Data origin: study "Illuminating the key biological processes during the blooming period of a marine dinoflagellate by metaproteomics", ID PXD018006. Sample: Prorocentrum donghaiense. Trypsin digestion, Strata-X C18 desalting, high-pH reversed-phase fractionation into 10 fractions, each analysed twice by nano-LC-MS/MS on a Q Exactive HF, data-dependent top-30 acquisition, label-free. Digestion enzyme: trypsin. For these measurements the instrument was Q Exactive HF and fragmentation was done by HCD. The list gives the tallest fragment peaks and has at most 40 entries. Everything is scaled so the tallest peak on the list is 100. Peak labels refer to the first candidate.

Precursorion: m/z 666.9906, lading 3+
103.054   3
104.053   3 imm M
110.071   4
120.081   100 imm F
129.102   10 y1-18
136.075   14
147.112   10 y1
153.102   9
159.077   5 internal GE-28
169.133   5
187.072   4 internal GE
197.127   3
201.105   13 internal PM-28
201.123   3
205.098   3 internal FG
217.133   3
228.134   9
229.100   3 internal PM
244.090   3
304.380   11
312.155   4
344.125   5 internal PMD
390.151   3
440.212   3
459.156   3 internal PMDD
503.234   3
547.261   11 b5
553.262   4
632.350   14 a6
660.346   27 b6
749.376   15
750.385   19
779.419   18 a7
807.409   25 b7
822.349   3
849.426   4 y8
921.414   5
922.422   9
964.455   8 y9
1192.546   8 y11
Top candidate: RGEFGIFPMDDNSTLATK - 90%
PTMs: none; Formula: C87H135N23O29S; Calculated monoisotopic mass: 1997.9517 Da; Intensity explained: 67%; Bonds covered: 6 of 17; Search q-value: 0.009